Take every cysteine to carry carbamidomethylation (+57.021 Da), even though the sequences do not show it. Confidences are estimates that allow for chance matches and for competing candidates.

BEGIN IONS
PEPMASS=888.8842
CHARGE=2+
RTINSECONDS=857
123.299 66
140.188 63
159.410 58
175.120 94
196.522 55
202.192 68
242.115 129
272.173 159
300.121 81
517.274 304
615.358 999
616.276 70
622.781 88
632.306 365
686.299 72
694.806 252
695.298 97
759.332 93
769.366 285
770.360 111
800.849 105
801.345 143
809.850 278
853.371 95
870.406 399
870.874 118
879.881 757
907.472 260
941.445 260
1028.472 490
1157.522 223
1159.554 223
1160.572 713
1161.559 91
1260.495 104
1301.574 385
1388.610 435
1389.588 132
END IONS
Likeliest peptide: ASTESGSESATHDSSAPR - near certain
Molecular formula: C68H109N23O33; Error: -1.1 ppm; Intensity explained: 63%; Backbone bonds with an ion: 15 of 17; From protein: Small ribosomal subunit protein bS1m (Mrps28, Q9CY16); Location: 29-46
Peak annotations: 175.120 y1+; 272.173 y2+; 517.274 y5+; 632.306 y6+; 769.366 y7+; 870.406 y8+; 941.445 y9+; 1028.472 y10+; 1157.522 y11+; 622.781 y12++; 1301.574 y13+; 1388.610 y14+; 694.806 y14++; 759.332 y15++; 809.850 y16++; 853.371 y17++; 1260.495 b13+; 686.299 y14-NH3++; 800.849 y16-H2O++; 801.345 y16-NH3++; 242.115 b3-H2O+; 879.881 precursor-H2O++

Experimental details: Species: Mus musculus. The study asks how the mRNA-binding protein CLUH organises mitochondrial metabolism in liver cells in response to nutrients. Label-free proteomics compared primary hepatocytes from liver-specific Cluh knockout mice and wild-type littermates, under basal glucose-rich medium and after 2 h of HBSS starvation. Sample details: material: primary hepatocytes; genotype: liver-specific Cluh knockout. Proteolysis: trypsin. Instrument: Q Exactive; fragmentation: HCD.